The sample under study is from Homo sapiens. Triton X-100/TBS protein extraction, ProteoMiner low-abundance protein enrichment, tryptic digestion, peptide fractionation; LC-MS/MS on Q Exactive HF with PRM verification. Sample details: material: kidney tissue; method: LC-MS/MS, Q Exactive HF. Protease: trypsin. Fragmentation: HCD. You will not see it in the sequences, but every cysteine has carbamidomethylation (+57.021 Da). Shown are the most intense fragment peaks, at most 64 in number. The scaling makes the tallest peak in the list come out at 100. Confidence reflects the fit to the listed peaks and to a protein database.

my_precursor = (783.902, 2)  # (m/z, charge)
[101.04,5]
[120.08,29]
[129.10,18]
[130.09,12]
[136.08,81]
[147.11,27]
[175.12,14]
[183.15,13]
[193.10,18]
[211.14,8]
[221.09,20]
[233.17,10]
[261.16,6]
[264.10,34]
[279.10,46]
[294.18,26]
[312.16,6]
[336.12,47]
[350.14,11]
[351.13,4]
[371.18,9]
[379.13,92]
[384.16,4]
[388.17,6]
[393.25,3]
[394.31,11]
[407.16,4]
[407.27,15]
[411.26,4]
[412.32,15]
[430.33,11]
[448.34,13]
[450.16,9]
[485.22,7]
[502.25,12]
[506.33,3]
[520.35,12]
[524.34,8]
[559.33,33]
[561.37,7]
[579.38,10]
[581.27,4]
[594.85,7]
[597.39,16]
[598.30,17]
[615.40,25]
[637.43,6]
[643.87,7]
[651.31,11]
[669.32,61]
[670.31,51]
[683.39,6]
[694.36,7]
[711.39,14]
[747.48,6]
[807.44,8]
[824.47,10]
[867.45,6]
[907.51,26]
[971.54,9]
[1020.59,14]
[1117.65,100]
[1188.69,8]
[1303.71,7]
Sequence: [Carbamyl]-GYDAPLCNLLLFK (confident)
Monoisotopic mass: 1565.7912 Da
Matched intensity: 62%
Bond coverage: 11 of 12
Source protein: Long-chain-fatty-acid--CoA ligase 4 (ACSL4, O60488)
Order taken from the database: N8-L9
Assigned peaks:
1117.65	y9
379.13	b3
136.08	imm(Y)
279.10	int(YD)
264.10	b2
559.33	y9++
120.08	imm(F)
147.11	y1
907.51	y7
294.18	y2
129.10	y1-H2O
598.30	int(PLCNL)
407.27	y3
711.39	int(PLCNLL)
1020.59	y8
183.15	int(PL-CO)
130.09	y1-NH3
520.35	y4
350.14	int(YDA)
233.17	int(LF-CO)
450.16	b4
371.18	int(PLC)
1188.69	y10
211.14	int(PL)
1303.71	y11
594.85	y10++
485.22	int(PLCN)
747.48	y6
388.17	int(LCN)
261.16	int(LF)
101.04	b1
351.13	a3